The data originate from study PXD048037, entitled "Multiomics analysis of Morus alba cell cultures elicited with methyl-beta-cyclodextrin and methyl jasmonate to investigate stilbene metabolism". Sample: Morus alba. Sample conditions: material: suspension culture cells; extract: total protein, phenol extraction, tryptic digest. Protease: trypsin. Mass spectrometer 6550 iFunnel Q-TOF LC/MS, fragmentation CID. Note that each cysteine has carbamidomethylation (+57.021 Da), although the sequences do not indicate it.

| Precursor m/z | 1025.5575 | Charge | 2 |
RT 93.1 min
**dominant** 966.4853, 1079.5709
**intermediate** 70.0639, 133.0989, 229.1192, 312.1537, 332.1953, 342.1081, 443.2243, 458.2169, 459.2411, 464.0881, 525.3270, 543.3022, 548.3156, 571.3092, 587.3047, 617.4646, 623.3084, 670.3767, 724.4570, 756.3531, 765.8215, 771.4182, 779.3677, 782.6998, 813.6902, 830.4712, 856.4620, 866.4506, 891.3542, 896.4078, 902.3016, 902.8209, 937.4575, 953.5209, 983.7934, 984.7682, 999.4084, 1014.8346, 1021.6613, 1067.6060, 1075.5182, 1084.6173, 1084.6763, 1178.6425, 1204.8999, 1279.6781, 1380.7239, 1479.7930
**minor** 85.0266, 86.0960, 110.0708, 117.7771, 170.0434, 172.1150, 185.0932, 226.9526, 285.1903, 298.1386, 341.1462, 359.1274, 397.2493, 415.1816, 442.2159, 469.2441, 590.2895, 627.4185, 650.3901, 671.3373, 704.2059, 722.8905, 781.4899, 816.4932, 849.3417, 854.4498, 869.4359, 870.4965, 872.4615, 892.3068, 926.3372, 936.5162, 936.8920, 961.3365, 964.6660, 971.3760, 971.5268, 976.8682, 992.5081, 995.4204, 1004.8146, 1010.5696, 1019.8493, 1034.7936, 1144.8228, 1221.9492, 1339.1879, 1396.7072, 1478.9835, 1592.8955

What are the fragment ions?
P immonium (70.0639) | L/I immonium (86.0960) | b5+ (458.2169) | b6+ (571.3092) | b7+ (670.3767) | y6+ (756.3531) | b8+ (771.4182) | b9-H2O+ (854.4498) | y7+ (869.4359) | b9+ (872.4615) | b10-H2O+ (953.5209) | y8+ (966.4853) | b10+ (971.5268) | y9+ (1079.5709) | b11+ (1084.6173) | y10+ (1178.6425) | y11+ (1279.6781) | y12+ (1380.7239) | y13+ (1479.7930) | y14+ (1592.8955)

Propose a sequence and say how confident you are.
GEVTAIVTTVIPLPPEEER
ID confidence: 99%

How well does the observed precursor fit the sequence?
Taking 1025.5570 as the calculated m/z, the error equals +0.5 ppm.

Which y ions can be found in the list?
y6, y7, y8, y9, y10, y11, y12, y13 and y14.

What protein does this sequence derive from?
ATP synthase subunit O (L484_012522, W9QMG5, Morus notabilis), residues 204 to 222.

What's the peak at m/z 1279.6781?
m/z 1279.6781 is y11+: the last 11 residues (TVIPLPPEEER), charge 1+.